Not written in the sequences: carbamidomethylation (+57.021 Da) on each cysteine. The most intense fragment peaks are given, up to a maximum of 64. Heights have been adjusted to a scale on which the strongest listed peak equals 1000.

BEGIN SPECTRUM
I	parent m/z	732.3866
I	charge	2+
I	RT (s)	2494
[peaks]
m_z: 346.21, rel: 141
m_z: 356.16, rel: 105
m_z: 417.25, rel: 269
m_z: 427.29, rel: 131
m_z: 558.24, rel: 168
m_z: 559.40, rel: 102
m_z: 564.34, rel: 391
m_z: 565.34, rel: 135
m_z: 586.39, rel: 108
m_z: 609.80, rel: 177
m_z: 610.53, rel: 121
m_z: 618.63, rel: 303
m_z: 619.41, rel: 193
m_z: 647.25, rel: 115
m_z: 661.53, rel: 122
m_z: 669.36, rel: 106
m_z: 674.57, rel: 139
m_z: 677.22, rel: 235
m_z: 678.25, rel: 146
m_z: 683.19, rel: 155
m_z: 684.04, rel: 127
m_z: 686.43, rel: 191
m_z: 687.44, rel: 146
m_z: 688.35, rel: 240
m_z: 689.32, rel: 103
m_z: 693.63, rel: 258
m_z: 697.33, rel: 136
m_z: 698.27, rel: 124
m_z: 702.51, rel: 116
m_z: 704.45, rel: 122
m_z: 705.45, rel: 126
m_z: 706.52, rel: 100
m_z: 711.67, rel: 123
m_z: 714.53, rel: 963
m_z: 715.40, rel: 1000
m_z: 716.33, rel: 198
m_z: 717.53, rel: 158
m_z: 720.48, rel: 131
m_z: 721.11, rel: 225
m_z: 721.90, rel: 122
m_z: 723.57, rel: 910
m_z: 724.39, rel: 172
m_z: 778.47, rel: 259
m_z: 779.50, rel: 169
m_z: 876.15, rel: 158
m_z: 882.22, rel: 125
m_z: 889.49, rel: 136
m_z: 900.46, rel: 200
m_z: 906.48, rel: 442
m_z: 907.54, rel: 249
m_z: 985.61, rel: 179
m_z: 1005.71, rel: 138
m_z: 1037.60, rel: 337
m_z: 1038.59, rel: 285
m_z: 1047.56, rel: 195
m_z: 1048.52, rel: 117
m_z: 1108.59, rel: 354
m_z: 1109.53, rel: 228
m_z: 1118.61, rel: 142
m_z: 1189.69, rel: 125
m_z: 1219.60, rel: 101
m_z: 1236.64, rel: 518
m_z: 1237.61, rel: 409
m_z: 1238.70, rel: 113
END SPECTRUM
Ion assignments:
- 346.21: y3 +AQK
- 417.25: y4 +A
- 564.34: y5 +F
- 778.47: y7 +TL
- 906.48: y8 +Q
- 1037.60: y9 +M
- 1108.59: y10 +A
- 1236.64: y11 +Q
- 356.16: b3 +VQQ
- 427.29: b4 +A
- 558.24: b5 +M
- 686.43: b6 +Q
- 900.46: b8 +TL
- 1047.56: b9 +F
- 1118.61: b10 +A
- 1189.69: b11 +A
- 889.49: y8-NH3
- 1219.60: y11-NH3
- 669.36: b6-NH3
- 723.57: parent-H2O(2+)
- 565.34: y5 13C
- 779.50: y7 13C
- 907.54: y8 13C
- 1048.52: b9 13C
- 1109.53: y10 13C
- 1237.61: y11 13C
Interpretation: VQQAMQTLFAAQK
Confidence: 99%
Modifications: none
Precursor mass error: -1.1 ppm
Matched intensity: 46%
Cleavages seen: 9 of 12
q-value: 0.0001
Protein: Nascent polypeptide-associated complex subunit alpha-like UBA domain-containing protein (CHLRE_01g041000v5, A0A2K3E7E8)
Position in protein: 47-59
Protein's organism: Chlamydomonas reinhardtii
Precursor neutral mass: 1462.759 Da

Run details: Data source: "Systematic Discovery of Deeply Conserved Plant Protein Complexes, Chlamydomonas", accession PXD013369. Origin (species): Chlamydomonas reinhardtii. Conditions of this sample: run type: fraction series; material: whole cells; fraction: 50. Digested with trypsin. Frag. method: CID. Fragments were measured at unit resolution, so match them within 0.5 m/z.